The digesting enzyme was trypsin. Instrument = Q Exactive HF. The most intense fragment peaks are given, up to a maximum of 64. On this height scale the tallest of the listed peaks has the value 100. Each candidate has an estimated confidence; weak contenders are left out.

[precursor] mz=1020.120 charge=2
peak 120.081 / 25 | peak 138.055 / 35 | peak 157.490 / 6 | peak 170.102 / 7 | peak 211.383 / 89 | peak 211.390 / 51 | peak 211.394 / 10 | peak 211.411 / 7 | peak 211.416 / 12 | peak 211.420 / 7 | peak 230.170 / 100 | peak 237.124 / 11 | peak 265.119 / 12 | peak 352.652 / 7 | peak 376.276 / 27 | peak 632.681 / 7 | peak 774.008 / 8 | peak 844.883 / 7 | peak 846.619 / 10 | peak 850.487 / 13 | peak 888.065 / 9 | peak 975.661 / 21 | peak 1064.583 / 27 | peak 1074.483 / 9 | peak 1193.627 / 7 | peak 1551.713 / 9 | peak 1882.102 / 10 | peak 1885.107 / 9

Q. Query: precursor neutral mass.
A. 2038.225 Da [(m/z − 1.00728) × 2].

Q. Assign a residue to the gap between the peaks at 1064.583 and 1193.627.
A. Gap: 129.044 | Match: glutamate (E) | Residue mass: 129.043

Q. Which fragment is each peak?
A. cleaved tag = 230.170; a2 = 237.124; b2 = 265.119; y1 = 376.276; y7++ = 774.008; y3 = 846.619; b5 = 850.487; y9++ = 888.065; y4 = 975.661; b7 = 1064.583; b8 = 1193.627

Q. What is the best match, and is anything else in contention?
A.
1. TYVEK(+229.16)VDELK(+229.16)K(+229.16) (confidence 0.99)

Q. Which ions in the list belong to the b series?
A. b2, b5, b7 and b8.

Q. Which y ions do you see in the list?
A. y1, y3, y4, y7 and y9.

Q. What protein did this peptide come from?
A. Acyl-CoA-binding protein (Dbi, P31786), residues 73 to 83.